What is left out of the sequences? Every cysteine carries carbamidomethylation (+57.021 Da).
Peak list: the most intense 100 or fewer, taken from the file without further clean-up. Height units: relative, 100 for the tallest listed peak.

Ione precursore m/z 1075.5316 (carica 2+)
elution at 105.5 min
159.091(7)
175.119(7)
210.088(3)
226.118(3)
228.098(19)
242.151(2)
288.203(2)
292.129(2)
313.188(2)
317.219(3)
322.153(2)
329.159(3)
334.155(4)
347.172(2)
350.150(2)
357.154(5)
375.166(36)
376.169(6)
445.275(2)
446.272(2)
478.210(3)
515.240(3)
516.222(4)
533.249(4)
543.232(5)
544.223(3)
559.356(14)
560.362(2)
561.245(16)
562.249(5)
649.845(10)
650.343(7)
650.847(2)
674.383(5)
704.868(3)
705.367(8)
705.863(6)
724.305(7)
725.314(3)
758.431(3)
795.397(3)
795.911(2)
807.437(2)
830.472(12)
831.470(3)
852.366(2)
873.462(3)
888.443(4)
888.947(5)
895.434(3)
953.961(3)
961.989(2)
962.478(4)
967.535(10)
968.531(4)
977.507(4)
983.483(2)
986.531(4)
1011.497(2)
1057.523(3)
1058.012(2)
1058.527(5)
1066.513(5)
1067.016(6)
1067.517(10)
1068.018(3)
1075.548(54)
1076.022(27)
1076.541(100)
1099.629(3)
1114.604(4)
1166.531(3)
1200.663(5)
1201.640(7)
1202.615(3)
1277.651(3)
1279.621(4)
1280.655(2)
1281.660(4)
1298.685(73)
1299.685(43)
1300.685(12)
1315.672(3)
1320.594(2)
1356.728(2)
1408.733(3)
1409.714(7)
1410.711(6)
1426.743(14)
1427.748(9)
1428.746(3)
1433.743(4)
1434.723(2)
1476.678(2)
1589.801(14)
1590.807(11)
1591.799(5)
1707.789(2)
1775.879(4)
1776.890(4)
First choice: [Acetyl]-ANFWYQPSFHGVDLSALR
Est. probability: 70%
Runners-up: something unlisted, 30%
Neutral mass: 2149.049 Da
Fragment annotation: 159.091 W immonium, 175.119 y1, 210.088 b2-H2O, 226.118 internal QP, 228.098 b2, 288.203 y2, 292.129 internal YQ, 322.153 internal WY-CO, 334.155 internal FW, 347.172 a3, 350.150 internal WY, 357.154 b3-H2O, 375.166 b3, 376.169 b3 isotope, 446.272 y4, 478.210 internal WYQ, 533.249 a4, 543.232 b4-H2O, 544.223 b4-NH3, 559.356 y5, 560.362 y5 isotope, 561.245 b4, 562.249 b4 isotope, 649.845 y12++, 650.343 y12++ isotope, 650.847 y12++ 2nd isotope, 674.383 y6, 704.868 y13-H2O++, 705.367 y13-NH3++, 705.863 y13-NH3++ isotope, 724.305 b5, 725.314 b5 isotope, 830.472 y8, 831.470 y8 isotope, 852.366 b6, 888.443 y15++, 888.947 y15++ isotope, 961.989 y16++, 967.535 y9, 968.531 y9 isotope, 1066.513 precursor-H2O++, 1067.016 precursor-H2O++ isotope, 1067.517 precursor-H2O++ 2nd isotope, 1068.018 precursor-H2O++ 3rd isotope, 1114.604 y10, 1201.640 y11, 1281.660 y12-NH3, 1298.685 y12, 1299.685 y12 isotope, 1300.685 y12 2nd isotope, 1408.733 y13-H2O, 1409.714 y13-NH3, 1410.711 y13-NH3 isotope, 1426.743 y13, 1427.748 y13 isotope, 1428.746 y13 2nd isotope, 1476.678 b12, 1589.801 y14, 1590.807 y14 isotope, 1591.799 y14 2nd isotope, 1775.879 y15, 1776.890 y15 isotope

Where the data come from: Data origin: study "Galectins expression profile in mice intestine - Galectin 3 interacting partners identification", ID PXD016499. The sample was obtained from Mus musculus. Conditions of this sample: strain: C57BL/6; material: jejunum enterocytes. Enzyme used for proteolysis: trypsin. Fragmentation = HCD.